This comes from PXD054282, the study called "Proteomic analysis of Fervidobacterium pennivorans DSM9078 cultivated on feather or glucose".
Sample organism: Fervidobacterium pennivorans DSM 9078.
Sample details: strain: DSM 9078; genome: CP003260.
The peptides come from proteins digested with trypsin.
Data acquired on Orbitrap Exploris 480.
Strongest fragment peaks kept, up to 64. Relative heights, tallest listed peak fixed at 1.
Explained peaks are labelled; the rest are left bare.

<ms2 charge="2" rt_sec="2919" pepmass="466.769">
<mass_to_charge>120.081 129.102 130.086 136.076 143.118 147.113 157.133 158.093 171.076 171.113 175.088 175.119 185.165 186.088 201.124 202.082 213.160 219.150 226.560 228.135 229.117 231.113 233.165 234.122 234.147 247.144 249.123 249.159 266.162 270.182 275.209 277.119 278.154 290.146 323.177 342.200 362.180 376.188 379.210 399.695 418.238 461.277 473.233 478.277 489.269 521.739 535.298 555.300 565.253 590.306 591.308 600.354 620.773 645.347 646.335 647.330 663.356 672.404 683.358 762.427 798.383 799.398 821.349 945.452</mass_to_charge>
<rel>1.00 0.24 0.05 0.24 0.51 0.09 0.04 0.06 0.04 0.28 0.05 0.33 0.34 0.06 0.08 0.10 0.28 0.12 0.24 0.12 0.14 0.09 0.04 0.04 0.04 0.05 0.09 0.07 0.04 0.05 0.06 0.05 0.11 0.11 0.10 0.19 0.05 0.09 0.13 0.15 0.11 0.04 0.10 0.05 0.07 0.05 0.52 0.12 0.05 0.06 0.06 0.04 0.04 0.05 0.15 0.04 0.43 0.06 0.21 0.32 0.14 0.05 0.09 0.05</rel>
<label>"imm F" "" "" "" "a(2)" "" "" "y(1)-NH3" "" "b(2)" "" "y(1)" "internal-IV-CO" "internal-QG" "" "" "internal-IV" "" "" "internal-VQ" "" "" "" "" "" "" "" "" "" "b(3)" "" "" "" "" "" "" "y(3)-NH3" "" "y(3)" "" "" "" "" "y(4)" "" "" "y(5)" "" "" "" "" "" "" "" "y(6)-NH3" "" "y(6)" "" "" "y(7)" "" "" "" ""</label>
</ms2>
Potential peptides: {"GIVQGVGFR": "secure, 99%"}
Modified residues: none
Elemental formula: C42H69N13O11
Explained intensity: 52%
Backbone bonds with an ion: 6 of 8
Residues the ladder does not order: G1-I2, G7-F8